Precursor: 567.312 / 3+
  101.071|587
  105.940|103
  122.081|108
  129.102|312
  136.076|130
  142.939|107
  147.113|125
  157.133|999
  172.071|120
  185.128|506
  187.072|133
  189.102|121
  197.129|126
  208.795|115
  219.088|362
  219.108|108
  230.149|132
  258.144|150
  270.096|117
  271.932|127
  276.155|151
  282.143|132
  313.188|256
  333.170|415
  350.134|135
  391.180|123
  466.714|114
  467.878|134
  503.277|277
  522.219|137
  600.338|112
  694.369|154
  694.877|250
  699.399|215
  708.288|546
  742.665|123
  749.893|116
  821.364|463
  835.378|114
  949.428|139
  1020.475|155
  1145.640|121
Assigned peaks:
- 101.071: imm(Q)
- 129.102: y1-H2O
- 147.113: y1
- 157.133: a2
- 185.128: b2
- 258.144: internal-TGV
- 313.188: b3
- 503.277: y5
- 600.338: y12++
- 694.369: y14++
- 694.877: y14++ M+1
- 699.399: y7
- 749.893: y15-NH3++
Peptide: ALQSTGVDTKPVVDAAK
Estimated probability: 0.90
Mods: none; Intensity explained: 45%; Backbone bonds with an ion: 6 of 16; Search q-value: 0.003; From protein: Rhodanese domain-containing protein (LOC112291749, A0A2K1JG14); Residues: 157-173; Measured neutral mass: 1698.914 Da

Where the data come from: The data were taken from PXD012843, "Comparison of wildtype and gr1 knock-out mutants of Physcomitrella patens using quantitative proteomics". Source organism: Physcomitrium patens. Sample details: material: protonema; treatment: low light; mixed genotypes: wild type background (plastid roGFP2 sensor line) and gr1 knockout. The enzyme used for digestion was trypsin. Fragmentation: HCD; instrument: Q Exactive.